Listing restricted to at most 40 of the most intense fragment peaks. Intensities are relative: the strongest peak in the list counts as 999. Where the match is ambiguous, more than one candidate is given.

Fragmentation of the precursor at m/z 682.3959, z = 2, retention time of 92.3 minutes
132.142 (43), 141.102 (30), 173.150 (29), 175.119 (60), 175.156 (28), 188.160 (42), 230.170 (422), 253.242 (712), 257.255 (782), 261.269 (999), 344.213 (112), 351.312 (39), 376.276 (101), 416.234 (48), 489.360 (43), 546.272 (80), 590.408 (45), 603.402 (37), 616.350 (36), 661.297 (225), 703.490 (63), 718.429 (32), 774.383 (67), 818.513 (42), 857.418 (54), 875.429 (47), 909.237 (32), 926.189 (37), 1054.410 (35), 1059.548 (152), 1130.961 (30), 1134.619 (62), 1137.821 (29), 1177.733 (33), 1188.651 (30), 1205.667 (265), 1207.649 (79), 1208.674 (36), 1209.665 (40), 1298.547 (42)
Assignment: [+229.1629]-NSDDITLK[+229.1629] (0.99)
Monoisotopic mass: 1362.7760 Da | Precursor error: +0.9 ppm | Share of listed intensity explained: 25% | Bond coverage: 6 of 7 | Protein: Protein TFG (MGAL_10B091861, A0A8B6E2S6) | Species: Mytilus galloprovincialis | Measured neutral mass: 1362.777 Da
Peak labels:
230.170	whole tag
661.297	b4
344.213	b1
376.276	y1
546.272	b3
774.383	b5
703.490	y4
857.418	b6-18
875.429	b6
590.408	y3
489.360	y2
818.513	y5

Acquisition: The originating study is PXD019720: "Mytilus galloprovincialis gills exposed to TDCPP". The specimen is from Mytilus galloprovincialis. Experimental condition: run type: fraction series; material: gills; mixed conditions: control, solvent control (acetone) and TDCPP 10 µg/L at 7 and 28 days; extract: high pH reversed-phase peptide fraction; fraction: fraction 3. enzyme=trypsin. Instrument of acquisition: LTQ Orbitrap Elite.